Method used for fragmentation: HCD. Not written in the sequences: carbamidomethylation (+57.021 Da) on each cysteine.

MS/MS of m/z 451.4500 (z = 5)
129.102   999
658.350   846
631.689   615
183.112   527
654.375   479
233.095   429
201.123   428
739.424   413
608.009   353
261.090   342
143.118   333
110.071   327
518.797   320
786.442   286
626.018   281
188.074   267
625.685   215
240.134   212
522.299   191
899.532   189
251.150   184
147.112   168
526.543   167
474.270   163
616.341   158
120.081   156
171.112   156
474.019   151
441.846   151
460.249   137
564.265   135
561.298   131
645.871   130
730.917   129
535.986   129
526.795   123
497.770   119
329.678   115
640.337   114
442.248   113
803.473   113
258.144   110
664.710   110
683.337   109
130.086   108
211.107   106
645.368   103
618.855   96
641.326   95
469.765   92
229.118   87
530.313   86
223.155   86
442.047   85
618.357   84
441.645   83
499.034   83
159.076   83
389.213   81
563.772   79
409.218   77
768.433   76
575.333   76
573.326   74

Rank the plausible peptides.
NEFKEKGIGTLHLKPTANQK - 99%

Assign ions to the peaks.
110.07 imm(H)
120.08 imm(F)
129.10 y1-H2O
130.09 y1-NH3
147.11 y1
258.14 y2-NH3
329.68 y6^2
389.21 y3
409.22 int GTLH
460.25 y4
518.80 y9^2
535.99 y15^3
561.30 y5
575.33 y10^2
640.34 y6-H2O
641.33 y6-NH3
645.37 y12-H2O^2
645.87 y12-H2O^2 13C
654.38 y12^2
658.35 y6
730.92 y14-NH3^2
739.42 y14^2
768.43 y7-H2O
786.44 y7
803.47 y15^2
899.53 y8

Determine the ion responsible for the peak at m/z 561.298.
That's y5 at m/z 561.298, in other words the last 5 residues (TANQK), charge 1+.